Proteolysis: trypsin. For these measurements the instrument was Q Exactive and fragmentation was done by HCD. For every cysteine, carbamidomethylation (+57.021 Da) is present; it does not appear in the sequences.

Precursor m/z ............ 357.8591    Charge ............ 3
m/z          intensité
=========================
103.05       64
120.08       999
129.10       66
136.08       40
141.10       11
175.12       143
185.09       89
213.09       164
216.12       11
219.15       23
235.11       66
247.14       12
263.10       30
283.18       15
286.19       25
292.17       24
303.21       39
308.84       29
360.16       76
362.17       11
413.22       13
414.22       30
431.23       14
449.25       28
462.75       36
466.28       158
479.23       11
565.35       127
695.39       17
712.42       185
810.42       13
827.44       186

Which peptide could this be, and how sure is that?
1. FPDFVYKR - 0.99

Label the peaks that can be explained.
imm. F 120.08, imm. Y 136.08, y1 175.12, int PD-CO 185.09, int PD 213.09, int FV-CO 219.15, int DF-CO 235.11, int FV 247.14, int DF 263.10, y4(2+) 283.18, y2-NH3 286.19, int YK 292.17, y2 303.21, y7(3+) 308.84, b3 360.16, int DFV 362.17, y6(2+) 414.22, y3-NH3 449.25, y7(2+) 462.75, y3 466.28, y4 565.35, y5-NH3 695.39, y5 712.42, y6-NH3 810.42, y6 827.44